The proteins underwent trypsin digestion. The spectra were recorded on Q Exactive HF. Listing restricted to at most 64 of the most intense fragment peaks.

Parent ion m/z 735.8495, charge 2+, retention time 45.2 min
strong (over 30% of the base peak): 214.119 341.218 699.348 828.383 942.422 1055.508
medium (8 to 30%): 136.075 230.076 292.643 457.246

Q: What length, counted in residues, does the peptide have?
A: Peptide length = 13 residues.

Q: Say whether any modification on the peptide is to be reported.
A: No modifications to list.

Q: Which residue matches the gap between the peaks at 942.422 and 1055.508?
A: Gap 113.086: leucine or isoleucine (L/I), residue mass 113.084.

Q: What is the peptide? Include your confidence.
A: VNDSLNEQNQGPR
Conf.: very strong, 99%

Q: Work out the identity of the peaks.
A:
- 214.12: b2
- 230.08: ND internal
- 457.25: y4
- 699.35: y6
- 828.38: y7
- 942.42: y8
- 1055.51: y9

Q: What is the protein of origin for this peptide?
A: YTH domain-containing family protein (LOC100791190, A0A0R4J3X2), residues 310 to 322; the same sequence is also encoded elsewhere (other genes: 1).